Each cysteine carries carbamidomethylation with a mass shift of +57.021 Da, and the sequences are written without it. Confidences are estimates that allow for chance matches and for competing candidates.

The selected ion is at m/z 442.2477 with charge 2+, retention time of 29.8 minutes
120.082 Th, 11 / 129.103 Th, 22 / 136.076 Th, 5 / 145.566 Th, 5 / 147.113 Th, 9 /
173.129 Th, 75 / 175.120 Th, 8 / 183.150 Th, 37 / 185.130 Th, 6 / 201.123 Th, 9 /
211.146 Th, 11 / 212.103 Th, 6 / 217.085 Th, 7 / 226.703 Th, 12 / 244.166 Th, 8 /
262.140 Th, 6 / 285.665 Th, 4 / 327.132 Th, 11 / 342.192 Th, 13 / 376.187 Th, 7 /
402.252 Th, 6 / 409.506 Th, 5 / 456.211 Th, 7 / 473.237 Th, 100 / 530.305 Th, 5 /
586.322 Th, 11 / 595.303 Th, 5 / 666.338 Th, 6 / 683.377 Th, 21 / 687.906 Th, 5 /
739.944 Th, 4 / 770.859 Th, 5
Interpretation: SLPLPNDK
Match confidence: firm
Modified residues: none | Molecular formula: C39H66N10O13 | Precursor error: -0.3 ppm | Taxon: Homo sapiens | Neutral mass: 882.481 Da | Residues whose order the peaks leave open: S1-L2
Peak identities:
- 129.103: y(1)-H2O
- 147.113: y(1)
- 173.129: a(2)
- 183.150: int LP-CO
- 201.123: b(2)
- 211.146: int LP
- 212.103: int PN
- 262.140: y(2)
- 327.132: int PND
- 342.192: y(6)²⁺
- 376.187: y(3)
- 456.211: y(4)-NH3
- 473.237: y(4)
- 586.322: y(5)
- 683.377: y(6)

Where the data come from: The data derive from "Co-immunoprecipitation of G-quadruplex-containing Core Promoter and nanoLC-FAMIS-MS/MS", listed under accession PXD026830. Taxonomy: Homo sapiens. Recorded for this sample: strain: HEK293T; material: nuclear extract; extract: pull-down with biotinylated G4-containing core promoter DNA; treatment: vehicle (DMSO). Protease: trypsin. Mass spectrometer: Orbitrap Exploris 480. Fragmentation method: HCD.